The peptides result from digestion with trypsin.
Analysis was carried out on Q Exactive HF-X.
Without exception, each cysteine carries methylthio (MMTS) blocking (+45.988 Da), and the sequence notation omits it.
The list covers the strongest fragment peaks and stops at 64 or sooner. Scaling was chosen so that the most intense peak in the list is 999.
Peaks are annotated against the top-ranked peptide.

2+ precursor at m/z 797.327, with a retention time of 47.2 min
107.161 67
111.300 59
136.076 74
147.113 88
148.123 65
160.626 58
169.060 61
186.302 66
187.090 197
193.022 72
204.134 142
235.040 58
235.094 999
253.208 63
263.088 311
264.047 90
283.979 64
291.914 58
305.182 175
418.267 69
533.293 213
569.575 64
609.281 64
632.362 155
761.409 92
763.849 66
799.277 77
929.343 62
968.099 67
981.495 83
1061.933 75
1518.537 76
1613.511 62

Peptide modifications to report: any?
Nope.

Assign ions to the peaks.
147.113 y1 +K; 204.134 y2 +G; 305.182 y3 +T; 418.267 y4 +I; 533.293 y5 +D; 632.362 y6 +V; 761.409 y7 +E; 981.495 y9 +GY; 263.088 b2 +CI; 235.094 a2; 264.047 int. CN; 136.076 Imm-Y

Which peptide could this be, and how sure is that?
CICNSGYEVDITGK [near certain]

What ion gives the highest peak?
m/z 235.094 is due to a2, that is, the first 2 residues (CI), charge 1+, minus CO.

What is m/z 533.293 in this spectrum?
The peak at m/z 533.293 belongs to y5, i.e. the last 5 residues (DITGK), charge 1+.

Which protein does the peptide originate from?
Fibrillin-1 (Fbn1, Q61554), residues 750 to 763.